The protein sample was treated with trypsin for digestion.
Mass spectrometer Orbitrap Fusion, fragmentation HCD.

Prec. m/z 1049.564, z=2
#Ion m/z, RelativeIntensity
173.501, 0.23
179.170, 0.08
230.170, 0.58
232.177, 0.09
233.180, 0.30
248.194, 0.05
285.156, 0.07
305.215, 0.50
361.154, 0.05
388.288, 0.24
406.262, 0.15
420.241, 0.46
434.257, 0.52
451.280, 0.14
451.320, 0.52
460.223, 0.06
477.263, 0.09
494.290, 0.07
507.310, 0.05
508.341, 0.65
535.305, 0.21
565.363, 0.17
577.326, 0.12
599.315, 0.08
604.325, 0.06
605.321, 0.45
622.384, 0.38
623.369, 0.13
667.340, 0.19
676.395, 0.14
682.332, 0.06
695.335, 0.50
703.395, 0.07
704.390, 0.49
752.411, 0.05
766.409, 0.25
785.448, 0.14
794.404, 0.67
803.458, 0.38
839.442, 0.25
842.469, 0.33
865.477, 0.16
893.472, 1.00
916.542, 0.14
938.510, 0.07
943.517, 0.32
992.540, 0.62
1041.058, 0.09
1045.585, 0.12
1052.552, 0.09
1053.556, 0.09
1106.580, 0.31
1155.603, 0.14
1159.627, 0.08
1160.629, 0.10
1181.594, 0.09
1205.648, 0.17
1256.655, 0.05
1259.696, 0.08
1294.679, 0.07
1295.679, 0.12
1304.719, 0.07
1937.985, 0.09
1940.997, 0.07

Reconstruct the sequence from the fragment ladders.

The neutral mass is 2097.113 Da for the 2+ precursor at m/z 1049.564.

y ladder from the C-terminus, baseline water + proton = 19.018:
y1 451.320: +432.302 = K(+304.21)
y2 565.363: +114.043 = N
y3 622.384: +57.021 = G
y4 785.448: +163.064 = Y
y5 842.469: +57.021 = G
y6 943.517: +101.048 = T
y7 1106.580: +163.063 = Y
y8 1205.648: +99.068 = V
y9 1304.719: +99.071 = V
Last y ion to MH+: 793.40 = an unassigned stretch

b series from the N-terminal end, starting value H+ (1.007):
b1 434.257: +433.250 = E with the terminal +304.21
b2 535.305: +101.048 = T
b3 695.335: +160.030 = C(+57.02)
b4 794.404: +99.069 = V
b5 893.472: +99.068 = V
b6 992.540: +99.068 = V
b7 1155.603: +163.063 = Y
b8 1256.655: +101.052 = T

The peptide matched here is [TMTpro]-ETC[Carbamidomethyl]VVVYTGYGNK[TMTpro]; its mass is calculated as 2097.106 Da.

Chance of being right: 99%
Identified fragments: tag ion (305.215) | int TC[Carbamidomethyl]V (361.154) | a1+ (406.262) | b1+ (434.257) | y1+ (451.320) | int TC[Carbamidomethyl]VV (460.223) | a2+ (507.310) | b2+ (535.305) | y2+ (565.363) | y3+ (622.384) | a3+ (667.340) | b3+ (695.335) | a4+ (766.409) | y4+ (785.448) | b4+ (794.404) | y5+ (842.469) | a5+ (865.477) | b5+ (893.472) | y6+ (943.517) | b6+ (992.540) | y7+ (1106.580) | b7+ (1155.603) | y8+ (1205.648) | b8+ (1256.655) | y9+ (1304.719)
Probably co-isolated: [TMTpro]-DGQVVLENVSEDGK[TMTpro]/2 at m/z 1049.07, with b2+ (477.263) | y2+ (508.341) | b3+ (605.321) | y3+ (623.369) | b4+ (704.390) | y4+ (752.411) | b5+ (803.458) | y5+ (839.442) | b6+ (916.542) | y6+ (938.510) | b7+ (1045.585) | y7+ (1052.552) | b8+ (1159.627) | y8+ (1181.594) | y9+ (1294.679)